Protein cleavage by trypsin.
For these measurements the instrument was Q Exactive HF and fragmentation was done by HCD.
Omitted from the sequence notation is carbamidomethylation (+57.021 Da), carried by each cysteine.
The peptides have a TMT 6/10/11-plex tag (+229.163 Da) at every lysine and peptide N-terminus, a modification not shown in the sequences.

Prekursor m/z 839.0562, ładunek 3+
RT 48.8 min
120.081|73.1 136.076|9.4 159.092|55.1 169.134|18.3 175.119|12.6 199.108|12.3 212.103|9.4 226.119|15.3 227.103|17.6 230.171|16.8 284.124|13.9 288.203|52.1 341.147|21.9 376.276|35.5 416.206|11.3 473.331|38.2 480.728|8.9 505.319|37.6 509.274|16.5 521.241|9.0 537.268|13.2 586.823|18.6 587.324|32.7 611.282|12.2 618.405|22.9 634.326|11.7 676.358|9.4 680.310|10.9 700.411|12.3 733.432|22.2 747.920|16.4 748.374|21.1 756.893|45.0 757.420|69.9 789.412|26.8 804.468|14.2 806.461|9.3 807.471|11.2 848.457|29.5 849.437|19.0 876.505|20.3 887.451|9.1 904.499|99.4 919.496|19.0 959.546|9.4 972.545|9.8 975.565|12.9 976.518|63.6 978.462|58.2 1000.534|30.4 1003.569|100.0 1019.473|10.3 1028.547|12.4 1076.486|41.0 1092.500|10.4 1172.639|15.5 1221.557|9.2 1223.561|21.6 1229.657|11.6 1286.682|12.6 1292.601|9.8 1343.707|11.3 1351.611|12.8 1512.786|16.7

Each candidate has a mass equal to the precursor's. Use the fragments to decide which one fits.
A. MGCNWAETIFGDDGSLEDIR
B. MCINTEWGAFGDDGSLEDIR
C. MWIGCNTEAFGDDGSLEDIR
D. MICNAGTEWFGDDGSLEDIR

B
Compare the matched b and y ions: 7 for A, 13 for B, 9 for C and 9 for D.

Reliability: 0.99
Fragment annotation: 175.119 = y1+ | 288.203 = y2+ | 789.412 = y7+ | 1019.473 = y9+ | 1076.486 = y10+ | 1223.561 = y11+ | 1351.611 = y13+ | 521.241 = b2+ | 634.326 = b3+ | 748.374 = b4+ | 978.462 = b6+ | 1221.557 = b8+ | 1292.601 = b9+ | 120.081 = imm(F) | 159.092 = imm(W) | 230.171 = intact tag